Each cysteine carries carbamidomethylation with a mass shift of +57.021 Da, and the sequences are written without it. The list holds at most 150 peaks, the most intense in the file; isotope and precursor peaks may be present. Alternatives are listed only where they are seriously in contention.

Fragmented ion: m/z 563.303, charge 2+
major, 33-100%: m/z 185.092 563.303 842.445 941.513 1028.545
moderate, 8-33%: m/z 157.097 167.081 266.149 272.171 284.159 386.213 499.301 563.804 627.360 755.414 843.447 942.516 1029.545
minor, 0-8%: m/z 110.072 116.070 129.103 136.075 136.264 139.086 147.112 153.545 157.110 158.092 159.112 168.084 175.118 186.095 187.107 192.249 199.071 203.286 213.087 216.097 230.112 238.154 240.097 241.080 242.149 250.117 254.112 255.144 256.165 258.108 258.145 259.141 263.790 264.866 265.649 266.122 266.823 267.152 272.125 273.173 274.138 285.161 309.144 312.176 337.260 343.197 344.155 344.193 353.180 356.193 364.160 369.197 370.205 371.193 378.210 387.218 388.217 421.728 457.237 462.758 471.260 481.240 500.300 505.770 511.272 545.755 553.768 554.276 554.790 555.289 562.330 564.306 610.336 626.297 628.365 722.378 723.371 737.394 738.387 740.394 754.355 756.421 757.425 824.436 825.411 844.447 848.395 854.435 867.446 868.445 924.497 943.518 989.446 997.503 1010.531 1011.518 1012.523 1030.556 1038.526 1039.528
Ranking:
1. PSVSQQINPR	99%
Modifications: none; Molecular formula: C47H80N16O16; Theoretical neutral mass: 1124.5938 Da; Explained intensity: 91%; Protein match: HAUS augmin-like complex subunit 3 (HAUS3, Q68CZ6); Position in protein: 429-438
Fragment matches: 157.097 -> a2; 157.110 -> y1-H2O; 158.092 -> y1-NH3; 159.112 -> int(SV-CO); 167.081 -> b2-H2O; 168.084 -> b2-H2O isotope; 175.118 -> y1; 185.092 -> b2; 186.095 -> b2 isotope; 187.107 -> int(SV); 216.097 -> int(SQ); 242.149 -> int(QI); 255.144 -> y2-NH3; 256.165 -> a3; 266.149 -> b3-H2O; 267.152 -> b3-H2O isotope; 272.171 -> y2; 273.173 -> y2 isotope; 274.138 -> int(SVS); 284.159 -> b3; 285.161 -> b3 isotope; 343.197 -> a4; 344.155 -> int(SQQ); 353.180 -> b4-H2O; 356.193 -> int(QIN); 370.205 -> int(QQI); 371.193 -> b4; 378.210 -> y6++; 386.213 -> y3; 387.218 -> y3 isotope; 421.728 -> y7++; 457.237 -> int(SQQI); 471.260 -> y8++; 481.240 -> b5-H2O; 499.301 -> y4; 500.300 -> y4 isotope; 505.770 -> y9-H2O++; 554.790 -> prec-NH3++; 555.289 -> prec-NH3++ isotope; 563.303 -> prec++; 563.804 -> prec++ isotope; 564.306 -> prec++ 2nd isotope; 627.360 -> y5; 628.365 -> y5 isotope; 722.378 -> b7-H2O; 723.371 -> b7-NH3; 738.387 -> y6-NH3; 740.394 -> b7; 755.414 -> y6; 756.421 -> y6 isotope; 757.425 -> y6 2nd isotope; 824.436 -> y7-H2O; 825.411 -> y7-NH3; 842.445 -> y7; 843.447 -> y7 isotope; 844.447 -> y7 2nd isotope; 854.435 -> b8; 941.513 -> y8; 942.516 -> y8 isotope; 943.518 -> y8 2nd isotope; 1010.531 -> y9-H2O; 1011.518 -> y9-NH3; 1012.523 -> y9-NH3 isotope; 1028.545 -> y9; 1029.545 -> y9 isotope; 1030.556 -> y9 2nd isotope

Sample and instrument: The sample was sourced from Homo sapiens. Fragmentation type: HCD.